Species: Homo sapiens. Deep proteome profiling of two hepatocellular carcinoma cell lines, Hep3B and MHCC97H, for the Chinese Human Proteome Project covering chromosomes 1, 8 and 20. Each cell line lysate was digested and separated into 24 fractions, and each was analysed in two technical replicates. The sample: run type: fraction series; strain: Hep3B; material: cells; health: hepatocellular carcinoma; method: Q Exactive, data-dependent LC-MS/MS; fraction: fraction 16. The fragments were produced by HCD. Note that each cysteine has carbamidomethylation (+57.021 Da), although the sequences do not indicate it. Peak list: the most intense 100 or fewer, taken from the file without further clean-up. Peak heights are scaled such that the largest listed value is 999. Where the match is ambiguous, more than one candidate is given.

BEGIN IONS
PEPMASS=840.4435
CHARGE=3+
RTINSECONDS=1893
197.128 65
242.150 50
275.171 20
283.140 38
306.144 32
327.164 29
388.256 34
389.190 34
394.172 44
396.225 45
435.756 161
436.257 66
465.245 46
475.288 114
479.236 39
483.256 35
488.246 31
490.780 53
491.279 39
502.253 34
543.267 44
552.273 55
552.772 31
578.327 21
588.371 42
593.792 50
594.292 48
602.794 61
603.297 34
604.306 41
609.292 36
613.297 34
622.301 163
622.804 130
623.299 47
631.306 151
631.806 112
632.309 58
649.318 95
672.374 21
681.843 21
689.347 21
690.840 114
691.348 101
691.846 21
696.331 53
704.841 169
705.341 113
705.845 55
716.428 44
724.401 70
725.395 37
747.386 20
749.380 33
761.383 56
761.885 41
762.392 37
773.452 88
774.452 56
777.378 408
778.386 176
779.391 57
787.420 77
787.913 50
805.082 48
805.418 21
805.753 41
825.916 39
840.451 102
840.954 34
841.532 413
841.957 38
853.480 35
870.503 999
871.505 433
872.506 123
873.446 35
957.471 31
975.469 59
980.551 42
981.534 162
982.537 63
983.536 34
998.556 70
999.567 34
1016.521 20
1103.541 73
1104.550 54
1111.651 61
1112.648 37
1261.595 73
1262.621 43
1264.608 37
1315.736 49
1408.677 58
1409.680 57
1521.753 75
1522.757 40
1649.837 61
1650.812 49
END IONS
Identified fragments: 275.171 [y2], 388.256 [y3], 475.288 [y4], 588.371 [y5], 716.428 [y7], 773.452 [y8], 870.503 [y9], 435.756 [y9(2+)], 998.556 [y10], 1111.651 [y11], 1315.736 [y13], 502.253 [b5], 649.318 [b6], 777.378 [b7], 389.190 [b7(2+)], 975.469 [b9], 488.246 [b9(2+)], 1103.541 [b10], 552.273 [b10(2+)], 602.794 [b11(2+)], 1261.595 [b12], 631.306 [b12(2+)], 1408.677 [b13], 704.841 [b13(2+)], 1521.753 [b14], 761.383 [b14(2+)], 1649.837 [b15], 853.480 [y9-NH3], 980.551 [y10-H2O], 981.534 [y10-NH3], 490.780 [y10-H2O(2+)], 957.471 [b9-H2O], 479.236 [b9-H2O(2+)], 543.267 [b10-H2O(2+)], 593.792 [b11-H2O(2+)], 622.301 [b12-H2O(2+)], 696.331 [b13-NH3(2+)], 749.380 [a7], 242.150 [internal LQ], 283.140 [internal QPG], 306.144 [internal TGF], 327.164 [internal QPT], 396.225 [internal LQPG], 483.256 [internal PGGALS], 436.257 [y9(2+) M+1], 491.279 [y10-H2O(2+) M+1], 552.772 [b10(2+) M+1], 594.292 [b11-H2O(2+) M+1], 603.297 [b11(2+) M+1], 622.804 [b12-H2O(2+) M+1], 631.806 [b12(2+) M+1], 632.309 [b12(2+) M+2], 705.341 [b13(2+) M+1], 705.845 [b13(2+) M+2], 761.885 [b14(2+) M+1], 762.392 [b14(2+) M+2], 774.452 [y8 M+1], 778.386 [b7 M+1], 779.391 [b7 M+2], 871.505 [y9 M+1], 872.506 [y9 M+2], 982.537 [y10-NH3 M+1], 983.536 [y10-NH3 M+2], 999.567 [y10 M+1], 1104.550 [b10 M+1], 1112.648 [y11 M+1], 1409.680 [b13 M+1], 1522.757 [b14 M+1]
Candidate: AVHGHFQPTQTGFLQPGGALSLQK (very high)
PTMs: none
Chemical formula: C114H175N33O32
Theoretical neutral mass: 2518.3081 Da
Mass error: +0.2 ppm
Share of listed intensity explained: 77%
Protein match: G protein pathway suppressor 2 (GPS2, Q13227)
Protein positions: 231-254
Precursor neutral mass: 2518.309 Da